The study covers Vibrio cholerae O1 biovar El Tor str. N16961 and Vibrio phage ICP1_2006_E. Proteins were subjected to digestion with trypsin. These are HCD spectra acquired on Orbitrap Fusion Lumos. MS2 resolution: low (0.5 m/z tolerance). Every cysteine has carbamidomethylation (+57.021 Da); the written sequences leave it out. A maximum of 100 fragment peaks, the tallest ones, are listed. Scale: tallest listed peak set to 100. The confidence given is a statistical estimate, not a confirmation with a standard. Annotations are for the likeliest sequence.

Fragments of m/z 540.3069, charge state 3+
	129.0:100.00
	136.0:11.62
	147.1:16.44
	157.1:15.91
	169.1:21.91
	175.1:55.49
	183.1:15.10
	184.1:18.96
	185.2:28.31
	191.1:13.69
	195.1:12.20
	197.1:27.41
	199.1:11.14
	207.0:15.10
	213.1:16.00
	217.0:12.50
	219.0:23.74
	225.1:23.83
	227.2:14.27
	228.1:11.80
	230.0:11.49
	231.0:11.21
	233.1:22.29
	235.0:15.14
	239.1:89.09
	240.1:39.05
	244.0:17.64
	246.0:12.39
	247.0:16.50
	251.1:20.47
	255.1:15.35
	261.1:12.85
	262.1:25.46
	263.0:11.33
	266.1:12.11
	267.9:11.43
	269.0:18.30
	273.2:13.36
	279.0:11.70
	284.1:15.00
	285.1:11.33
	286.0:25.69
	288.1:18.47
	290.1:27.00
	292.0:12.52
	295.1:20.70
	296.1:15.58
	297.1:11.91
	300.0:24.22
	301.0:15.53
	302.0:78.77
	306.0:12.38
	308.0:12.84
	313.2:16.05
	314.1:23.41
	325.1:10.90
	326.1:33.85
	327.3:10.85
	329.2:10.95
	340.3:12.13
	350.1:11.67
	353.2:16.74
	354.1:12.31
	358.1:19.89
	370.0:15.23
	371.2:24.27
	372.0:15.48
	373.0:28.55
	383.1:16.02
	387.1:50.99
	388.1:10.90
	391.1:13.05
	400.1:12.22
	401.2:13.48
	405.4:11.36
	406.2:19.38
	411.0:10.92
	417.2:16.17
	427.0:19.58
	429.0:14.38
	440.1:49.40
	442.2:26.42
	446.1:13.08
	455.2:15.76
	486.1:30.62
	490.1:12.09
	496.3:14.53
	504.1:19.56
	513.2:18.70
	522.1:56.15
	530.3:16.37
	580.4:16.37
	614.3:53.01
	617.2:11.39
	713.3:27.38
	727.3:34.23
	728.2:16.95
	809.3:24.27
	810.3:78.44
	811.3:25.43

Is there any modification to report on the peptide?
Nope.

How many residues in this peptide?
Peptide length = 14 residues.

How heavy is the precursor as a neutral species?
1617.899 Da, the result of (m/z minus 1.00728) times 3.

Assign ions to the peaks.
175.1 = y1 | 290.1 = y2 | 387.1 = y3 | 486.1 = y4 | 614.3 = y5 | 713.3 = y6 | 810.3 = y7 | 580.4 = y10²⁺ | 809.3 = b7 | 225.1 = b2-NH3 | 371.2 = b3-H2O | 442.2 = b4-H2O | 388.1 = y3 isotope | 811.3 = y7 isotope

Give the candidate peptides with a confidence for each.
1. KLFASFDPVKVPDR [near certain]